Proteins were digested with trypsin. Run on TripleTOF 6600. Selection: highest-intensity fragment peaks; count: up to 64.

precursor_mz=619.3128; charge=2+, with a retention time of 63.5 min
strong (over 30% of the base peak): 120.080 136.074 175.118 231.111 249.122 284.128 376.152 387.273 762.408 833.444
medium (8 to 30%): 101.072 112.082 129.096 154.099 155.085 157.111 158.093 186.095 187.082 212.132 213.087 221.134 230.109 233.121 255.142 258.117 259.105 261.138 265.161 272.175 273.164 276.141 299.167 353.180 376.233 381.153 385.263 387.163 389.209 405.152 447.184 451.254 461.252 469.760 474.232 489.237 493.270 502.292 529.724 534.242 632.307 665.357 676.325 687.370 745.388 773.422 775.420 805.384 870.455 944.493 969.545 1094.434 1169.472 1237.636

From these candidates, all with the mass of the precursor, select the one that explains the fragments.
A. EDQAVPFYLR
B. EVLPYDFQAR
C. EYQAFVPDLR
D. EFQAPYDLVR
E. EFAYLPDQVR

It's D: EFQAPYDLVR. Matched b and y ions by option: 1 for A, 1 for B, 1 for C, 6 for D and 1 for E.

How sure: very strong
Fragment ions: Imm-Q at 101.072, Imm-F at 120.080, Imm-Y at 136.074, y1-NH3 at 158.093, y1 at 175.118, a2 at 249.122, b2-H2O at 259.105, b3-H2O at 387.163, y3 at 387.273, APYD internal at 447.184, y4 at 502.292, y5 at 665.357, y6-NH3 at 745.388, y6 at 762.408, y7 at 833.444